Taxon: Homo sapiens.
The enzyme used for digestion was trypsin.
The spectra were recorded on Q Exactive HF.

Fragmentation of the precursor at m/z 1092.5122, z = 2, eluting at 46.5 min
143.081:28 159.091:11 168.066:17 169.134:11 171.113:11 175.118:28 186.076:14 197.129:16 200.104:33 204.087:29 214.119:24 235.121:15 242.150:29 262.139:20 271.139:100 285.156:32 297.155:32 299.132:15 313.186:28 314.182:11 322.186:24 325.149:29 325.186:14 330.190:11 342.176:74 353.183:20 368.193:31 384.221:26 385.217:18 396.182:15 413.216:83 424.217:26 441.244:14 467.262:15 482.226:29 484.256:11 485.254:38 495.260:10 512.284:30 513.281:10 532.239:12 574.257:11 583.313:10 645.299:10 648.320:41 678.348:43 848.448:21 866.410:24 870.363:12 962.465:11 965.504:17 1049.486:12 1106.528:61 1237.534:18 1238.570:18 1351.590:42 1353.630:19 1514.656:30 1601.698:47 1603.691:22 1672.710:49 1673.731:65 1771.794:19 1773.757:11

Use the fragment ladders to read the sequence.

The precursor ion (m/z 1092.5122, charge 2+) has a neutral mass of 2183.010 Da.

The y ladder begins at 19.018 (water plus a proton) and is read from the C-terminus:
y1 175.118: +156.100 = R
y2 322.186: +147.068 = F
y3 485.254: +163.068 = Y
y4 648.320: +163.066 = Y
y(n) 962.465: +314.145 = a gap, perhaps Q + W
y(n) 1049.486: +87.021 = S
y(n) 1351.590: +302.104 = an unassigned stretch
y(n) 1514.656: +163.066 = Y
y(n) 1601.698: +87.042 = S
y(n) 1771.794: +170.096 = a gap, perhaps A + V, or G + L/I
Remaining mass between the last y ion and MH+: 412.22 = an unassigned stretch

b ladder, starting at 1.007 for a proton, read from the N-terminus:
b2 143.081: +142.074 = tentatively A + A
b3 271.139: +128.058 = Q
b4 342.176: +71.037 = A
b5 413.216: +71.040 = A
b6 512.284: +99.068 = V
b7 583.313: +71.029 = A

Reading, N- to C-terminus: [142.074 Da]QAAVASY[302.104 Da]S[314.145 Da]YYFR (unresolved stretches are given as masses).

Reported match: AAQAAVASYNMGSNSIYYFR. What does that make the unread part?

- AA: calculated 142.074, observed 142.074
- NMG: calculated 302.105, observed 302.104
- NSI: calculated 314.159, observed 314.145
Total: 2183.011 Da calculated, 2183.010 Da from the precursor.

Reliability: 0.99
Fragment annotation: y1 175.118 | y2 322.186 | y3 485.254 | y4 648.320 | y7 962.465 | y8 1049.486 | y9 1106.528 | y11 1351.590 | y12 1514.656 | y13 1601.698 | y14 1672.710 | y15 1771.794 | b2 143.081 | b3 271.139 | b4 342.176 | b5 413.216 | b6 512.284 | b7 583.313 | b4-NH3 325.149 | b5-NH3 396.182 | b6-NH3 495.260 | a4 314.182 | a5 385.217 | internal-AV 171.113 | internal-AQ 200.104 | internal-AAV 242.150 | internal-AAVA 313.186